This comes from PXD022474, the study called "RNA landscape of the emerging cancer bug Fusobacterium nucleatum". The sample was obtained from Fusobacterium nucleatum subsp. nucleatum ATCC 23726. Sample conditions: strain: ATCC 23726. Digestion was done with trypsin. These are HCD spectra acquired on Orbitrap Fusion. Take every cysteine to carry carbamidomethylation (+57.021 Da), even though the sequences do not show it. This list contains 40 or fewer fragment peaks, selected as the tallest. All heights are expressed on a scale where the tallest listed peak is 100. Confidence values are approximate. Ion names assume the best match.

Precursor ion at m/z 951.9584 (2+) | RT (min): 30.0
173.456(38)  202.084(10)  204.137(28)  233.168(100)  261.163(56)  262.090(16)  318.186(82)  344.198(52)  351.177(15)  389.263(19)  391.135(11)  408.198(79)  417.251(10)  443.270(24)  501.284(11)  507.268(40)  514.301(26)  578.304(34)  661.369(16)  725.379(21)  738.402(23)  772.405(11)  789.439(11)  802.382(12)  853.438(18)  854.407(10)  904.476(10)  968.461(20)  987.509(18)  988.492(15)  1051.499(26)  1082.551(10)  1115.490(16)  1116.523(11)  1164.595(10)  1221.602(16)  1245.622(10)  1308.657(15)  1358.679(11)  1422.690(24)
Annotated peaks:
204.137 y2+
351.177 y3+
408.198 y4+
507.268 y5+
578.304 y6+
725.379 y7+
853.438 y8+
968.461 y9+
1115.490 y10+
261.163 b2+
318.186 b3+
417.251 b4+
344.198 y4-CH4SO+
443.270 y5-CH4SO+
789.439 y8-CH4SO+
1051.499 y10-CH4SO+
1164.595 y11-CH4SO+
1221.602 y12-CH4SO+
1422.690 y14-CH4SO+
233.168 a2+
389.263 a4+
202.084 int NS
262.090 int GM[Oxidation]G
391.135 int M[Oxidation]DQ
Suggested sequence: FIGVNSGIM[Oxidation]DQFAVGM[Oxidation]GK - high
Molecular formula: C83H131N21O26S2; Theoretical neutral mass: 1901.9016 Da; Precursor error: +0.4 ppm; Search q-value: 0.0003; Precursor neutral mass: 1901.902 Da; Order not fixed by the main ion series: F1-I2, N5-I8, G17-K18